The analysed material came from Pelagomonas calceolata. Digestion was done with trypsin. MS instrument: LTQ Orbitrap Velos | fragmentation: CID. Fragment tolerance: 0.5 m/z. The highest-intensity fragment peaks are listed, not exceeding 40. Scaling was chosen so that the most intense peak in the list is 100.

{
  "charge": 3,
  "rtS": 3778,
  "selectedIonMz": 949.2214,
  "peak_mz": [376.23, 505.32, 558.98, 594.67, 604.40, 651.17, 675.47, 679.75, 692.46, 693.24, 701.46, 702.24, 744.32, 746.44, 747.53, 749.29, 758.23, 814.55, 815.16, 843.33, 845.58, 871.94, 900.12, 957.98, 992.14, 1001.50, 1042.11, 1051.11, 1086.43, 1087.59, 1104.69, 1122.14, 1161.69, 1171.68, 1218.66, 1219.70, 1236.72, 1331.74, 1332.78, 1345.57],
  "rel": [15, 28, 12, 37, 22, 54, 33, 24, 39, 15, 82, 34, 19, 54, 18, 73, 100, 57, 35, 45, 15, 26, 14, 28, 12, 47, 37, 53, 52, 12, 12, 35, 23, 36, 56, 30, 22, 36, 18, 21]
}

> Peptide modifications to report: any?
Yes, report a TMT 6/10/11-plex tag on the N-terminus, a TMT 6/10/11-plex tag on K5 and a TMT 6/10/11-plex tag on K22.

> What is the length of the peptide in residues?
Peptide length = 22 residues.

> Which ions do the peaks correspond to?
y1 = 376.23 | y2 = 505.32 | b6²⁺ = 558.98 | b7²⁺ = 594.67 | y3 = 604.40 | b8²⁺ = 651.17 | y4 = 675.47 | b9²⁺ = 701.46 | y5 = 746.44 | y5 iso1 = 747.53 | b10²⁺ = 758.23 | b11²⁺ = 814.55 | b12²⁺ = 843.33 | y6 = 845.58 | b13²⁺ = 871.94 | b14²⁺ = 900.12 | b15²⁺ = 957.98 | b16-H2O²⁺ = 992.14 | b16²⁺ = 1001.50 | b18²⁺ = 1086.43 | y9 = 1104.69 | y10 = 1161.69 | y11 = 1218.66 | y11 iso1 = 1219.70 | y12 = 1331.74 | y12 iso1 = 1332.78

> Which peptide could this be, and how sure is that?
(+229.16)-ELTEK(+229.16)GAITIIGGGDSVAAVEK(+229.16)
Certainty: 0.99